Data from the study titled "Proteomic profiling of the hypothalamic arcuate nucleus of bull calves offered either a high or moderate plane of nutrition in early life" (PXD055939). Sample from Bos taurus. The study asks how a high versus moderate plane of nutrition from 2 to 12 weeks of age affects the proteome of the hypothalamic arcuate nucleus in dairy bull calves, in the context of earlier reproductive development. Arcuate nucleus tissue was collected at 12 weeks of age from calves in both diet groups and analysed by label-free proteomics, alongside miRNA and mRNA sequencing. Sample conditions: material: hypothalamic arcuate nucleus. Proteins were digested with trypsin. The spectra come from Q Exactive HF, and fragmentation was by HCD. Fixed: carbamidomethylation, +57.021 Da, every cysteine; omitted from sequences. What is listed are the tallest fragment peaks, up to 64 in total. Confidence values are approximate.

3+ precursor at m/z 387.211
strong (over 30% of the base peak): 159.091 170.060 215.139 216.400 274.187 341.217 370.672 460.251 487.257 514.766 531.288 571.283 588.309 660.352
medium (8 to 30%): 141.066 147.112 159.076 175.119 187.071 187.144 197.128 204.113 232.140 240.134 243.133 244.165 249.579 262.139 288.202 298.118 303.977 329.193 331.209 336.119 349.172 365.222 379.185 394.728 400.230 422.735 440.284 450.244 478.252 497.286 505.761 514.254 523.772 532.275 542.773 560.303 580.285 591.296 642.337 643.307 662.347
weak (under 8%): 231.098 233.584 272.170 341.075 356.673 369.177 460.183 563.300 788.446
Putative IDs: {"LEEKPTISDK": 0.99}
Modifications: none
Chemical formula: C50H86N12O19
Theoretical neutral mass: 1158.6132 Da
Explained intensity: 22%
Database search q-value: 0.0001
Protein match: Microtubule-associated protein (MAP2, F1MEW3)
Position in protein: 609-618
Organism: Bos taurus
Precursor neutral mass: 1158.611 Da
Ion assignments:
147.112  y1 +K
262.139  y2 +D
349.172  y3 +S
563.300  y5 +TI
660.352  y6 +P
788.446  y7 +K
394.728  y7^2
523.772  y9^2 +EE
243.133  b2 +LE
642.337  y6-H2O
450.244  y8-H2O^2
514.766  y9-H2O^2
215.139  a2
440.284  int. KPTI